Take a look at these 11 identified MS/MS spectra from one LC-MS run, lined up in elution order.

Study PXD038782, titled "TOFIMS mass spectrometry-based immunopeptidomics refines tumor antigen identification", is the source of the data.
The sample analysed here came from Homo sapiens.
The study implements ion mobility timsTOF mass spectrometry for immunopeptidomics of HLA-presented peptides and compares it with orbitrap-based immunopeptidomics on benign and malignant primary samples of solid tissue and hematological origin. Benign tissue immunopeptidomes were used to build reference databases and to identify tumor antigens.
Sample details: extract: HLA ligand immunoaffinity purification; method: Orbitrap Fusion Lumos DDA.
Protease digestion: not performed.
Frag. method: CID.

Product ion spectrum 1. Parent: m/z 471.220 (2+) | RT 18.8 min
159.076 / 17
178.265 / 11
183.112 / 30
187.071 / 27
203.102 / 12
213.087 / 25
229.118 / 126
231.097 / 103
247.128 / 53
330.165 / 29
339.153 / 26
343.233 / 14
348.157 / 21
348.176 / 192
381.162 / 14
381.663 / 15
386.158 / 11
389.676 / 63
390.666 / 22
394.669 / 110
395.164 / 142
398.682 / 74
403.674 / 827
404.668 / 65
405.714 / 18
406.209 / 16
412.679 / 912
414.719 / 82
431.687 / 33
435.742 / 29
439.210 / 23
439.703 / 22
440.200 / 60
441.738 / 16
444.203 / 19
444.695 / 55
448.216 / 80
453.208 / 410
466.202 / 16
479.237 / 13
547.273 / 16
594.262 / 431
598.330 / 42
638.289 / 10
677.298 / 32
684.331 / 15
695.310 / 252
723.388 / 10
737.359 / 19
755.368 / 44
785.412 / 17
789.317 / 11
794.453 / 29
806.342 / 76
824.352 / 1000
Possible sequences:
  DAAHAQTEV (confidence 99%)
Fragment ions: y2 = 247.128, y3 = 348.176, y5 = 547.273, y6 = 684.331, y7 = 755.368, b2 = 187.071, b4 = 395.164, b5 = 466.202, b6 = 594.262, b7 = 695.310, b7^2+ = 348.157, b8 = 824.352, b8^2+ = 412.679, y2-H2O = 229.118, y3-H2O = 330.165, y7-H2O = 737.359, b7-H2O = 677.298, b7-H2O^2+ = 339.153, b8-H2O = 806.342, b8-H2O^2+ = 403.674, a2 = 159.076, internal-TE-CO = 203.102, internal-TE-H2O = 213.087, internal-TE = 231.097

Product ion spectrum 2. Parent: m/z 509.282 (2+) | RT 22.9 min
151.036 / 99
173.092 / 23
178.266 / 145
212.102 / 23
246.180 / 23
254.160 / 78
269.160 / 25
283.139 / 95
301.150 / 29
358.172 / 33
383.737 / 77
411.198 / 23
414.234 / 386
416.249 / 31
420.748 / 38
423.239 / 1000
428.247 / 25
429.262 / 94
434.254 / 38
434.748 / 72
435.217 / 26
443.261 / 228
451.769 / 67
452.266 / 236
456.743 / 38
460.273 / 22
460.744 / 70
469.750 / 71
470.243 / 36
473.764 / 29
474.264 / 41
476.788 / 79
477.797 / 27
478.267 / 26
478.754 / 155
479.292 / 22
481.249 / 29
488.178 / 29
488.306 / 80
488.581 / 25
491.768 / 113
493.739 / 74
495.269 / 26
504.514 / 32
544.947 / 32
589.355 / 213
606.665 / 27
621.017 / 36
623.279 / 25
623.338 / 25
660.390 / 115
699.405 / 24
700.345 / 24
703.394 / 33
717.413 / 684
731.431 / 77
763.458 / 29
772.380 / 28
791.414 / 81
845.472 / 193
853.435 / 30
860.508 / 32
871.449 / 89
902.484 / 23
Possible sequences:
  ATQGATEIVK (confidence 99%)
Fragment ions: y2 = 246.180, y4 = 488.306, y5 = 589.355, y6 = 660.390, y7 = 717.413, y8 = 845.472, y8^2+ = 423.239, y9^2+ = 473.764, b2 = 173.092, b3 = 301.150, b4 = 358.172, b8 = 772.380, b9 = 871.449, y7-H2O = 699.405, y8-H2O^2+ = 414.234, b3-H2O = 283.139, b5-H2O = 411.198, b9-H2O = 853.435

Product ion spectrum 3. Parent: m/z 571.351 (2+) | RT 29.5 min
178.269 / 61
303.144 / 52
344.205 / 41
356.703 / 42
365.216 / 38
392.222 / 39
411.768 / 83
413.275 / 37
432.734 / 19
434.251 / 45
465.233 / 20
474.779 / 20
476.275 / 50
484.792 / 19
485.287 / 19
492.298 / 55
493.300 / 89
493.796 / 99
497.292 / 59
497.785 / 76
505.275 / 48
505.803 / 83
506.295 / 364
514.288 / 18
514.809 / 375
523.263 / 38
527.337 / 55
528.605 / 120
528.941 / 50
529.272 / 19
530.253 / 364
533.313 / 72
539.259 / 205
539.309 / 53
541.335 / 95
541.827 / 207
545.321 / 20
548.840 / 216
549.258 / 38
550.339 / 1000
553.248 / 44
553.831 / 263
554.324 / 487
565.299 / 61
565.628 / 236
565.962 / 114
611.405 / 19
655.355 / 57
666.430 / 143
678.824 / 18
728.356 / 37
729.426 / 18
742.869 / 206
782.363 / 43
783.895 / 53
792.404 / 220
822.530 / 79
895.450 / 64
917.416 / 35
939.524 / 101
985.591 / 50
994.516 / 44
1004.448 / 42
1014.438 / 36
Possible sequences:
  RYRPRAPII (confidence 90%)
Fragment ions: y4 = 413.275, y6 = 666.430, y7 = 822.530, y7^2+ = 411.768, y8 = 985.591, y8^2+ = 493.300, b3 = 476.275, b5 = 729.426, b5^2+ = 365.216, b8^2+ = 505.803, b2-NH3 = 303.144, b5-NH3^2+ = 356.703, b6-NH3^2+ = 392.222, b8-NH3^2+ = 497.292

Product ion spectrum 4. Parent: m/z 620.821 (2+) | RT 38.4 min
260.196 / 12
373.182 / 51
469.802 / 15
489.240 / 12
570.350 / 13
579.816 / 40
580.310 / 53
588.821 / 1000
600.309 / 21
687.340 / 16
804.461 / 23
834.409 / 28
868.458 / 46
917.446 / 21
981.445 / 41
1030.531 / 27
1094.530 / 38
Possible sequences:
  RTDNISFM(ox)LK (confidence 99%)
Fragment ions: y2 = 260.196, y7 = 868.458, b3 = 373.182, b5 = 600.309, b6 = 687.340, b7 = 834.409, b8 = 981.445, b9 = 1094.530, y7-CH4SO = 804.461, b8-CH4SO = 917.446, b9-CH4SO = 1030.531, p-CH4SO^2+ = 588.821

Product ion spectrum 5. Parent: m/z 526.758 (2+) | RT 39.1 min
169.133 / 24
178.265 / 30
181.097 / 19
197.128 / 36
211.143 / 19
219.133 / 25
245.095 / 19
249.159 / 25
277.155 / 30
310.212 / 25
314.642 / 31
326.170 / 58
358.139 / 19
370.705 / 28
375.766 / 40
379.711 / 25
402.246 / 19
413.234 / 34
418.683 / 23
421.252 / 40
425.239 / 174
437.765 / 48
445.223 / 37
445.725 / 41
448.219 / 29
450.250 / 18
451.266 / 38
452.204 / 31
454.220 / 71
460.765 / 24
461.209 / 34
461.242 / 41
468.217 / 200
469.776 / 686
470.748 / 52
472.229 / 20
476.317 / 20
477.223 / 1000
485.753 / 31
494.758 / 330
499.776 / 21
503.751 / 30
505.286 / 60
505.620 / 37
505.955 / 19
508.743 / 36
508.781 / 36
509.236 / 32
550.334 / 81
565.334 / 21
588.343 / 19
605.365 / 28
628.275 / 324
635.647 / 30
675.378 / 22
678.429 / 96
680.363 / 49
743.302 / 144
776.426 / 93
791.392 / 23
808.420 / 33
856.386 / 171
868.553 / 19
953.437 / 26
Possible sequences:
  M(ox)PQDFKASL (confidence 90%)
Fragment ions: y2 = 219.133, y5 = 565.334, y6 = 680.363, y7 = 808.420, b2 = 245.095, b8^2+ = 461.209, y7-NH3 = 791.392, b2-CH4SO = 181.097, b8-H2O^2+ = 452.204, p-CH4SO^2+ = 494.758
Likely co-fragmented peptide: VPLDPM(ox)EHV, 2+, precursor 526.76. Ions: b2 = 197.128, b3 = 310.212, b4 = 425.239, y5 = 628.275, y6 = 743.302, y7 = 856.386, y8 = 953.437

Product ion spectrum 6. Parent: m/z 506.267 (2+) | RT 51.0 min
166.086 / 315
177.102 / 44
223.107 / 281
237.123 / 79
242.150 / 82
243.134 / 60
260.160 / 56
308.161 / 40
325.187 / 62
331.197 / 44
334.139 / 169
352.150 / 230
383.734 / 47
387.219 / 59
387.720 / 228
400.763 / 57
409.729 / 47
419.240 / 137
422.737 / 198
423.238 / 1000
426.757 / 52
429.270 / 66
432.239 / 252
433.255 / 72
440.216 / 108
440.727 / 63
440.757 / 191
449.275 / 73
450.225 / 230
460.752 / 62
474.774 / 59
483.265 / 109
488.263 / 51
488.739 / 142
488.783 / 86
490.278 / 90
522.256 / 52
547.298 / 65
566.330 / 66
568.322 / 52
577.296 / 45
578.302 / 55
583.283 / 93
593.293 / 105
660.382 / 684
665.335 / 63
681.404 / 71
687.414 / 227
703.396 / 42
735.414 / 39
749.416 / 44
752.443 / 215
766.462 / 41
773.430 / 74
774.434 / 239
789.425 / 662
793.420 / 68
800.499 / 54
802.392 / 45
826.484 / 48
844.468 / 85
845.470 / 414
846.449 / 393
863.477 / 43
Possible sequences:
  RYVAGIEGF (confidence 99%)
Fragment ions: y1 = 166.086, y2 = 223.107, y3 = 352.150, y5 = 522.256, y6 = 593.293, b3 = 419.240, b4 = 490.278, b5 = 547.298, b6 = 660.382, b7 = 789.425, b8 = 846.449, y3-H2O = 334.139, internal-AGI = 242.150
Likely co-fragmented peptide: RYIPTAAAF, 2+, precursor 505.28. Ions: y2 = 237.123, y3 = 308.161, b3 = 433.255, y6 = 577.296, b7 = 773.430, b8 = 844.468

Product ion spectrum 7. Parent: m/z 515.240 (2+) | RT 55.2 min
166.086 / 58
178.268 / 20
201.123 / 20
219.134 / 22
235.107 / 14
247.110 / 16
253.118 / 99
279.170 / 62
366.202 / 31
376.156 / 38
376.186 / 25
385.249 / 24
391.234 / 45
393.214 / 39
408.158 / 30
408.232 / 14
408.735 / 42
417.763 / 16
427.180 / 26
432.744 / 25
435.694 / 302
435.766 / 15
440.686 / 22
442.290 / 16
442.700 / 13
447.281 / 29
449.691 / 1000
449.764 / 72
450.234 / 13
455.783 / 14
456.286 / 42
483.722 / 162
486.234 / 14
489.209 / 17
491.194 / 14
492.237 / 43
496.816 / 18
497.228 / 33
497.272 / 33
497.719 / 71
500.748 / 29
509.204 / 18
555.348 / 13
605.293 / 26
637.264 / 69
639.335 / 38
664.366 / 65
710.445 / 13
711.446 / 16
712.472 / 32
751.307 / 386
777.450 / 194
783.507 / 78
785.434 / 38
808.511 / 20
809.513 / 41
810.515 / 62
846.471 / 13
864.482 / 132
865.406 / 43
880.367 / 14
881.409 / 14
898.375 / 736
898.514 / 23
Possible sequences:
  M(ox)PYTQNFI (confidence 99%)
Fragment ions: y2 = 279.170, y3 = 393.214, b3 = 408.158, b4 = 509.204, b5 = 637.264, b6 = 751.307, b7 = 898.375, y3-NH3 = 376.186, y5-NH3 = 605.293, y7-NH3 = 865.406, b4-H2O = 491.194, b7-H2O = 880.367

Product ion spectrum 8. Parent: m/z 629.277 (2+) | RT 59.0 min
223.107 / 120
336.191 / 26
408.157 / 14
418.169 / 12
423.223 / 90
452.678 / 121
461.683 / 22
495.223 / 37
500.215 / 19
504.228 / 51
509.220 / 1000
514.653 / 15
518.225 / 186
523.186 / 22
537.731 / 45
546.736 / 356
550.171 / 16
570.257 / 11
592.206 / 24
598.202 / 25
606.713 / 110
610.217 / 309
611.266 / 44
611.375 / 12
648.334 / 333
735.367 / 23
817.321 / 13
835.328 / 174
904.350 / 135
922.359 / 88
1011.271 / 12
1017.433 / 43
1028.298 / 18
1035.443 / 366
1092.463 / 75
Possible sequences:
  PYM(ox)DSPQSIGF (confidence 99%)
Fragment ions: y2 = 223.107, y3 = 336.191, y4 = 423.223, y6 = 648.334, y7 = 735.367, b3 = 408.157, b4 = 523.186, b5 = 610.217, b7 = 835.328, b8 = 922.359, b9 = 1035.443, b10 = 1092.463, b5-H2O = 592.206, b7-H2O = 817.321, b8-H2O = 904.350, b9-H2O = 1017.433

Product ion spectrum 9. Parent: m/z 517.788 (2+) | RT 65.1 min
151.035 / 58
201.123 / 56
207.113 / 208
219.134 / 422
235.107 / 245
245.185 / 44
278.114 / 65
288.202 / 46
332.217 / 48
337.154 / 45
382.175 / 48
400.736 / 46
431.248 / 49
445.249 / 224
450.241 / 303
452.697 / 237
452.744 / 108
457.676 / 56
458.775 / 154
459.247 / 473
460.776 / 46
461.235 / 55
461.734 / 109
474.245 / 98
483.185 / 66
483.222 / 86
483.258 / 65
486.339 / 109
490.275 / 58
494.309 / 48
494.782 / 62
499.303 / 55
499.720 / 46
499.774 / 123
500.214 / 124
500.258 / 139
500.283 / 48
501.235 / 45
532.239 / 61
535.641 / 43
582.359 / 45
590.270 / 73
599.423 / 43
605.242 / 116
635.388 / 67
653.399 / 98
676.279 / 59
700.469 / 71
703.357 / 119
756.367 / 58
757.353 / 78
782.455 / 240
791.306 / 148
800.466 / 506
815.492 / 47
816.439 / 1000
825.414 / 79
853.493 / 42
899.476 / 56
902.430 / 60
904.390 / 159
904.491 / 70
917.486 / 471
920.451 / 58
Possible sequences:
  YAFAHILTV (confidence 99%)
Fragment ions: y2 = 219.134, y3 = 332.217, y5 = 582.359, y6 = 653.399, y7 = 800.466, y7^2+ = 400.736, b2 = 235.107, b3 = 382.175, b5 = 590.270, b6 = 703.357, b7 = 816.439, b8 = 917.486, b8^2+ = 459.247, y2-H2O = 201.123, y6-H2O = 635.388, y7-H2O = 782.455, y8-H2O = 853.493, b8-H2O = 899.476, b8-H2O^2+ = 450.241, a2 = 207.113

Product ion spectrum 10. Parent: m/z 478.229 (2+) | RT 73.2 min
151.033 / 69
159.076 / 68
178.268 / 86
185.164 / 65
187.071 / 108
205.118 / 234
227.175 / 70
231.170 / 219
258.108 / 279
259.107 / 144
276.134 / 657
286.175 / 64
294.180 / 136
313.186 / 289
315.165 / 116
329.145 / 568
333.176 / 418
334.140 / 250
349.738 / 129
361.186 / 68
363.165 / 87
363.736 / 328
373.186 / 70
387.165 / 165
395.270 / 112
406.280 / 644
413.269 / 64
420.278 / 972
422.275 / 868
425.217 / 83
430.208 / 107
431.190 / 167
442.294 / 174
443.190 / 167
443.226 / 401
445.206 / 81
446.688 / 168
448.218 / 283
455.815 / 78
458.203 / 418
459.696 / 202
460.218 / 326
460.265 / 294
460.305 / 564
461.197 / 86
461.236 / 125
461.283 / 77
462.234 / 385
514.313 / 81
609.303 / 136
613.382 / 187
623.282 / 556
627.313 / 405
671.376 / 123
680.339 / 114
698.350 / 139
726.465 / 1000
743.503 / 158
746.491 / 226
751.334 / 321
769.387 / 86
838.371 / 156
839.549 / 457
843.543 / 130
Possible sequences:
  DAAAFFQSV (confidence 99%)
Fragment ions: y2 = 205.118, y3 = 333.176, y5 = 627.313, y6 = 698.350, y7 = 769.387, b2 = 187.071, b3 = 258.108, b4 = 329.145, b6 = 623.282, b7 = 751.334, b8 = 838.371, y3-H2O = 315.165, y4-H2O = 462.234, y5-H2O = 609.303, y6-H2O = 680.339, b5-H2O = 458.203, a2 = 159.076, internal-AAAF = 361.186, internal-FQS = 363.165
Likely co-fragmented peptide: LPFRVLLV, 2+, precursor 478.82. Ions: y2 = 231.170, b4 = 514.313, b5 = 613.382, b6 = 726.465, y6 = 746.491, b7 = 839.549, y7 = 843.543

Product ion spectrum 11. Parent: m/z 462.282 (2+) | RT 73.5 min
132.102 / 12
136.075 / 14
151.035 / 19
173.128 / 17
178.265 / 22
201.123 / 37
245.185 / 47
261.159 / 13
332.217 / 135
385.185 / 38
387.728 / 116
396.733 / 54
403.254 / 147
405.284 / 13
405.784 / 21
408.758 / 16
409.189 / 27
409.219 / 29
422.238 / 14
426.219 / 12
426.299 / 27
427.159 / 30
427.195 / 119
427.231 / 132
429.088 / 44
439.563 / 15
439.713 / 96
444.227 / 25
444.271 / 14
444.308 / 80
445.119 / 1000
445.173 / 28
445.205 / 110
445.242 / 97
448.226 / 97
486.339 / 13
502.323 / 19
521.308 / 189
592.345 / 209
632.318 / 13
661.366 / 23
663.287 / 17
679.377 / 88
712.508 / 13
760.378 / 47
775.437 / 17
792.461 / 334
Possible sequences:
  LPPNVASLI (confidence 99%)
Fragment ions: y1 = 132.102, y2 = 245.185, y3 = 332.217, y4 = 403.254, y5 = 502.323, b4 = 422.238, b5 = 521.308, b6 = 592.345, b7 = 679.377, b8 = 792.461, b7-H2O = 661.366, b8-NH3 = 775.437